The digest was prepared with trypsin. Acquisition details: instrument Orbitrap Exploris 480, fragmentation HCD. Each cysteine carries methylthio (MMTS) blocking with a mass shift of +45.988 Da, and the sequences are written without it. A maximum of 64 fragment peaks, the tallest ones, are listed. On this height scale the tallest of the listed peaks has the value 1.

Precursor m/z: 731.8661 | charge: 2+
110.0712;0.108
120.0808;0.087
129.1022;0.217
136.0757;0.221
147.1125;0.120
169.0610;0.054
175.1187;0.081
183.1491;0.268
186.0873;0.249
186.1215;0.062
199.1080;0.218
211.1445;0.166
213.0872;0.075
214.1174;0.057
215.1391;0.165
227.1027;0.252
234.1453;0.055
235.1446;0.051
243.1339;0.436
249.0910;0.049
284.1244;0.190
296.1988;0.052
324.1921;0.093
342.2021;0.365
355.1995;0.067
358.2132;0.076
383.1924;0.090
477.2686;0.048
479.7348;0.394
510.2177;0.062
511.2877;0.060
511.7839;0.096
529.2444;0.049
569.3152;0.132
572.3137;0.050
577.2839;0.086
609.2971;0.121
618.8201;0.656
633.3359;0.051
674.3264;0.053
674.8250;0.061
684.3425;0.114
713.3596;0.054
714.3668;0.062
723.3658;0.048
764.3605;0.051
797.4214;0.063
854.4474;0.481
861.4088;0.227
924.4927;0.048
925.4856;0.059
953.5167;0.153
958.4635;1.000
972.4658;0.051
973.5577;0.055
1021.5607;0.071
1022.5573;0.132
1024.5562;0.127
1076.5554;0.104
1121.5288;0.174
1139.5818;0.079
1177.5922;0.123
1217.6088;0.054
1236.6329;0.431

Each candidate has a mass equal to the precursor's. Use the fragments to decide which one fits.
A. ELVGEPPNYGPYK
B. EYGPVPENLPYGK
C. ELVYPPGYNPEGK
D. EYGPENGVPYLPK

Option C: ELVYPPGYNPEGK. b and y ions matched in the spectrum: 4 for A, 1 for B, 8 for C and 1 for D.

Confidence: 99%
Assignments: y1-H2O 129.1022, immonium Y 136.0757, y1 147.1125, y2-H2O 186.1215, a2 215.1391, b2 243.1339, internal-PEG 284.1244, b3-H2O 324.1921, b3 342.2021, y9^2 479.7348, internal-PPGYN 529.2444, y7 764.3605, y8 861.4088, y9 958.4635, y10 1121.5288